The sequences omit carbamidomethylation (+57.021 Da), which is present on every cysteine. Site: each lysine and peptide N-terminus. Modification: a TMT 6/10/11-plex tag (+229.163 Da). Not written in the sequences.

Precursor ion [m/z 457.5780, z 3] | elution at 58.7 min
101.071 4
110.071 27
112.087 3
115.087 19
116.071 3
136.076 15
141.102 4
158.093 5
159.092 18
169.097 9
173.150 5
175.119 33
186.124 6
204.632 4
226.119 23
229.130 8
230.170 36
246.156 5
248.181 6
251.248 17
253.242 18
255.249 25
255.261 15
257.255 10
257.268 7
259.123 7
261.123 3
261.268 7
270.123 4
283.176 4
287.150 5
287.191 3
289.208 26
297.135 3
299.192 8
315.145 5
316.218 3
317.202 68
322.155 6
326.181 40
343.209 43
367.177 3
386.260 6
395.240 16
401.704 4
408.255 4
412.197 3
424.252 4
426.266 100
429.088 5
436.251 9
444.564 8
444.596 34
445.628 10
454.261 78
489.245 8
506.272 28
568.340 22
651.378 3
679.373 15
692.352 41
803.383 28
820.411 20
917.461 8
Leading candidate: SHPQWYPAR (99%)
Chemical formula: C61[13C]4H92N17[15N]O15; Calculated mass: 1369.7094 Da; Intensity explained: 71%; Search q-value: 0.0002; Taxon: Cyprinodon variegatus; Precursor neutral mass: 1369.712 Da; Order not shown by the fragments: none
Identified fragments: 175.119: y1 | 246.156: y2 | 343.209: y3 | 506.272: y4 | 692.352: y5 | 820.411: y6 | 917.461: y7 | 317.202: b1 | 454.261: b2 | 679.373: b4 | 158.093: y1-NH3 | 229.130: y2-NH3 | 326.181: y3-NH3 | 489.245: y4-NH3 | 803.383: y6-NH3 | 436.251: b2-H2O | 289.208: a1 | 426.266: a2 | 651.378: a4 | 141.102: int. PA-CO | 169.097: int. PA | 226.119: int. PQ | 261.123: int. YP | 287.150: int. QW-CO | 315.145: int. QW | 412.197: int. PQW | 101.071: Q immonium | 110.071: H immonium | 112.087: R-NH3 immonium | 136.076: Y immonium | 159.092: W immonium | 230.170: tag ion

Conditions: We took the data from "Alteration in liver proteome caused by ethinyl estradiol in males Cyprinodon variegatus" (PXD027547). Species: Cyprinodon variegatus. Experimental condition: run type: fraction series; material: liver; sex: male; TMT mix: 5 ethinyl estradiol 100 ng/L pools and 5 solvent control (DMSO) pools; time: 7 days exposure. The peptides result from digestion with trypsin. Instrument = LTQ Orbitrap Elite.